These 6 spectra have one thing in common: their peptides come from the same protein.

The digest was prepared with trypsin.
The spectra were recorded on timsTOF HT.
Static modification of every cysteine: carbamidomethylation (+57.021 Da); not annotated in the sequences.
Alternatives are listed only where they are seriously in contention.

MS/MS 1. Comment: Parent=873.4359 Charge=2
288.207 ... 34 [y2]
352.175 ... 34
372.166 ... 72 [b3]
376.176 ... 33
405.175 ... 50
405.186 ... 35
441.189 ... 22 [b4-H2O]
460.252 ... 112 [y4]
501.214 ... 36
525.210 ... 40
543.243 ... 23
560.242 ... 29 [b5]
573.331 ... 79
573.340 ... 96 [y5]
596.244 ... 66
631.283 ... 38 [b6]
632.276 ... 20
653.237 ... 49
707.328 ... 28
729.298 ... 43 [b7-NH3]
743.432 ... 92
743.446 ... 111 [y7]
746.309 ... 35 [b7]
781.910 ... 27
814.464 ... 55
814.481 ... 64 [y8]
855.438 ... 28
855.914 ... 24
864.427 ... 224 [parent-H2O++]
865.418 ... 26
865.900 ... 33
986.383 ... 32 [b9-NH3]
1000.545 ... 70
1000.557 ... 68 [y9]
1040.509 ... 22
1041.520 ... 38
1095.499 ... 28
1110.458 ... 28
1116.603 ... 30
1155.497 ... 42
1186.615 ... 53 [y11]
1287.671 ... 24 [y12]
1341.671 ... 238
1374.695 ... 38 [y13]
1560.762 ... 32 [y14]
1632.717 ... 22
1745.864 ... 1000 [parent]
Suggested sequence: QGWSTADWAGIIGDIR
Match probability: 99%

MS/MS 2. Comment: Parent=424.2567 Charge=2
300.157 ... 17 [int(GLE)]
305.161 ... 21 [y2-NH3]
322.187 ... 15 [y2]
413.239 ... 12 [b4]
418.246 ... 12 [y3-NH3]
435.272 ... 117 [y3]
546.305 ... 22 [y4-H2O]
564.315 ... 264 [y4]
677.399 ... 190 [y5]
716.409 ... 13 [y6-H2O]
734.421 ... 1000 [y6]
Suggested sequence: IGLEIFR
Match probability: 99%

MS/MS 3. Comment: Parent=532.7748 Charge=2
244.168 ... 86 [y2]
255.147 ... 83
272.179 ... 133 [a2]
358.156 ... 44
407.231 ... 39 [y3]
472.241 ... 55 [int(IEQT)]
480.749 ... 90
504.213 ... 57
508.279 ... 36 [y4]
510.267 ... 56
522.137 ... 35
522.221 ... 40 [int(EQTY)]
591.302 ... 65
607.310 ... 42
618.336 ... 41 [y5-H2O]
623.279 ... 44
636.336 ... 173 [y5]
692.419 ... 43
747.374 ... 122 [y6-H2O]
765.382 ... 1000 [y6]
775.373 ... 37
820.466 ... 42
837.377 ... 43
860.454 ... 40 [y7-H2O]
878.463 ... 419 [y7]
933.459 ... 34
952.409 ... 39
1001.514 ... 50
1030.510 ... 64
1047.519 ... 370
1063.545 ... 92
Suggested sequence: WIEQTYPK
Match probability: 99%

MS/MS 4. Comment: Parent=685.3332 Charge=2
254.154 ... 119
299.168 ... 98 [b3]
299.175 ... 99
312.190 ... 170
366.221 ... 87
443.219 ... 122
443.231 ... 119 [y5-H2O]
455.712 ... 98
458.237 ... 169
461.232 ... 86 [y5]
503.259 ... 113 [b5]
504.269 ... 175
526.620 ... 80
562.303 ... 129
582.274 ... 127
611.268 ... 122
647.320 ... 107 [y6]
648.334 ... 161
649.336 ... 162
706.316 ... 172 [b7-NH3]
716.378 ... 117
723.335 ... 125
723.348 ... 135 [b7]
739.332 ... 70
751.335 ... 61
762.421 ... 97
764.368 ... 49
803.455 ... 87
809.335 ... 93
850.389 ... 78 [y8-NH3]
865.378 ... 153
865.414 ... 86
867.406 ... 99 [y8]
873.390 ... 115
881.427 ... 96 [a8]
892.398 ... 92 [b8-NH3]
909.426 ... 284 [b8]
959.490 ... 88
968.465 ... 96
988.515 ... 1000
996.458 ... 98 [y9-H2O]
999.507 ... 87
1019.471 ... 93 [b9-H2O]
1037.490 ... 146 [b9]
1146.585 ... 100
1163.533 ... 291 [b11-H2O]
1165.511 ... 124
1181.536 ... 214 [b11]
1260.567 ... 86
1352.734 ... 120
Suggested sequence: NAIGFYGWQSGLG
Match probability: 99%

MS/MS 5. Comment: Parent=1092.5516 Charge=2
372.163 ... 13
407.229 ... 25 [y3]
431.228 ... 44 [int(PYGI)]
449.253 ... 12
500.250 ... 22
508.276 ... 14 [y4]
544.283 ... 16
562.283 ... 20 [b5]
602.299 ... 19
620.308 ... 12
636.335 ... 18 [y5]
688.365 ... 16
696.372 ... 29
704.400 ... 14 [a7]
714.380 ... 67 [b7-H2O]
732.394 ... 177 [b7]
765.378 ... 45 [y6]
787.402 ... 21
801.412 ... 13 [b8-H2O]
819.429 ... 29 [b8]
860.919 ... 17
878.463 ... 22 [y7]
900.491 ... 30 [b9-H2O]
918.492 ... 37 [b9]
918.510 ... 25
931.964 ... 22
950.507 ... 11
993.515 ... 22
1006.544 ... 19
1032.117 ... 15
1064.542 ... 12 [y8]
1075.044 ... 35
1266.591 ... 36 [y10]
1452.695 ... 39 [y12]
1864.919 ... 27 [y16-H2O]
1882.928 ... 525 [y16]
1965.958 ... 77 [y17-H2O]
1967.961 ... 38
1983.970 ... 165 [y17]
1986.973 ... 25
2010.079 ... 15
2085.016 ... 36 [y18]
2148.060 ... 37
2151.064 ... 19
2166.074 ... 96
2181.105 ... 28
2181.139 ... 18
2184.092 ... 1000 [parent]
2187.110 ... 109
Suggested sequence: VTTPYGISVSDWIEQTYPK
Match probability: 99%

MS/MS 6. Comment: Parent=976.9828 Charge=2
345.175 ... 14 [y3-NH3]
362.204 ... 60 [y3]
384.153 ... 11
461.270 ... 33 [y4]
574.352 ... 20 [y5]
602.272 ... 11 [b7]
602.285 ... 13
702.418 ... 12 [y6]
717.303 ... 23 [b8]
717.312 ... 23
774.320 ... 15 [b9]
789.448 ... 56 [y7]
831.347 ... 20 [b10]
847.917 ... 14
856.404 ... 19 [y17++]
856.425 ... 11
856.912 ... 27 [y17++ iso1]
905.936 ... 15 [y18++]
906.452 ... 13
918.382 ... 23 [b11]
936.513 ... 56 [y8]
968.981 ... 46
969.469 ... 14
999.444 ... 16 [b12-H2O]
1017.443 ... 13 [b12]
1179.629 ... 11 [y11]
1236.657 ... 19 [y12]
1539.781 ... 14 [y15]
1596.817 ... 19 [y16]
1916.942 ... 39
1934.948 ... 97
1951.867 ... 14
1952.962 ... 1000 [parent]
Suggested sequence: AAVDGSTDGGSVFSQLVQSK
Match probability: 99%

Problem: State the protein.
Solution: Capsid and scaffold protein (A0A6M4B771, Pseudomonas phage).

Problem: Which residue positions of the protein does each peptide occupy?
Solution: IGLEIFR (185-191), NAIGFYGWQSGLG (192-204), QGWSTADWAGIIGDIR (225-240), VTTPYGISVSDWIEQTYPK (275-293), WIEQTYPK (286-293), AAVDGSTDGGSVFSQLVQSK (325-344).

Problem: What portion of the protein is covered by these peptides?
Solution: They cover 20% of the protein, 75 of its 382 residues.